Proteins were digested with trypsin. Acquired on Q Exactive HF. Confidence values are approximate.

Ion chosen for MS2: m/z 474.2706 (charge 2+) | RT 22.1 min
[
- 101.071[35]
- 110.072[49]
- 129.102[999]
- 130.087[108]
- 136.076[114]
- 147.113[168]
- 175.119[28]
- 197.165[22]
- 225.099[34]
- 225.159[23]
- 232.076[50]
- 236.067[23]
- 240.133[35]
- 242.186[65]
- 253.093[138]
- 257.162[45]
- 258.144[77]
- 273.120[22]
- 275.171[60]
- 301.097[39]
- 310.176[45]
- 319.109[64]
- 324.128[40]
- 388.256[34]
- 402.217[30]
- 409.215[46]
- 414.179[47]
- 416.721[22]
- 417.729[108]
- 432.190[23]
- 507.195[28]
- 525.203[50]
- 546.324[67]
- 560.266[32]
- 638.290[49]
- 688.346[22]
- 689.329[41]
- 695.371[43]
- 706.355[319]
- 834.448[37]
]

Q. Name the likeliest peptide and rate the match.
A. LKC[+57.0215]ASLQK
Confidence: 0.99

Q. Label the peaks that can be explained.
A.
ion	m/z
Imm-Q	101.071
y1-H2O	129.102
y1-NH3	130.087
y1	147.113
b2-NH3	225.159
b2	242.186
y2-H2O	257.162
y2-NH3	258.144
y2	275.171
C[+57.0215]AS-H2O internal	301.097
C[+57.0215]AS internal	319.109
y3	388.256
b3	402.217
y7-NH3 2+	409.215
y7 2+	417.729
C[+57.0215]ASL internal	432.190
y5	546.324
y6-H2O	688.346
y6-NH3	689.329
y6	706.355
y7	834.448

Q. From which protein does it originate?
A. Albumin (ALB, P02768), residues 222 to 229.

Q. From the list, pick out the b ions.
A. b2 and b3.

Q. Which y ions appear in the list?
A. y1, y2, y3, y5, y6 and y7.